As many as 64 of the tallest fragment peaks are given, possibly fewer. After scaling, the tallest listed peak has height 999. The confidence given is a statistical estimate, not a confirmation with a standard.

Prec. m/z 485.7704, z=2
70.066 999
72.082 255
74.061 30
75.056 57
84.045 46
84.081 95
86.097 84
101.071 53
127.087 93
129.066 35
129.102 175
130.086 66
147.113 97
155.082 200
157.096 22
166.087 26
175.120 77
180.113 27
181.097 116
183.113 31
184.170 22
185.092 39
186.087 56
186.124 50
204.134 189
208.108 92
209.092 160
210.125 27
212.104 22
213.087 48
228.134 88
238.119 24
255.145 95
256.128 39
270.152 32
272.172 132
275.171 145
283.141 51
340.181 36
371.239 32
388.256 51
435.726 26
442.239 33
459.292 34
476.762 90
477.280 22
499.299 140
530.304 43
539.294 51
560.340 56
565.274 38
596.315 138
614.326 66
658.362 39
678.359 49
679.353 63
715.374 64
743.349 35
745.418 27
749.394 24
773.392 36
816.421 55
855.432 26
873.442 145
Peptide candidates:
1) QPGQTALAGK: 99%
Mods: none
Theoretical neutral mass: 969.5243 Da
Error: +2.0 ppm
Protein: Microtubule-associated protein (MAP4, A0ABI8AQW4)
Protein's organism: Felis catus
Interpreted peaks: y1 at 147.113; y2 at 204.134; y3 at 275.171; y4 at 388.256; y5 at 459.292; y6 at 560.340; y8 at 745.418; b3 at 283.141; y1-18 at 129.102; y1-17 at 130.086; y2-18 at 186.124; b2-18 at 208.108; b2-17 at 209.092; b6-18 at 565.274; b7-18 at 678.359; b8-18 at 749.394; a1 at 101.071; a3 at 255.145; precursor-18^2 at 476.762; internal PG-28 at 127.087; internal AG at 129.066; internal PG at 155.082; internal GQ at 186.087; imm. P at 70.066; imm. T at 74.061; imm. Q-17 at 84.045; imm. K-17 at 84.081; imm. L/I at 86.097

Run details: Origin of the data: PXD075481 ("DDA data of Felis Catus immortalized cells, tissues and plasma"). Taxon: Felis catus. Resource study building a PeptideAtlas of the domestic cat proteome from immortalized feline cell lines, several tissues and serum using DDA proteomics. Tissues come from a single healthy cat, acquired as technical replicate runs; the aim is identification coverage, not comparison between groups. Conditions of this sample: material: brain tissue; health: healthy. Peptides were generated by digestion with trypsin. MS instrument: Q Exactive HF | fragmentation: HCD.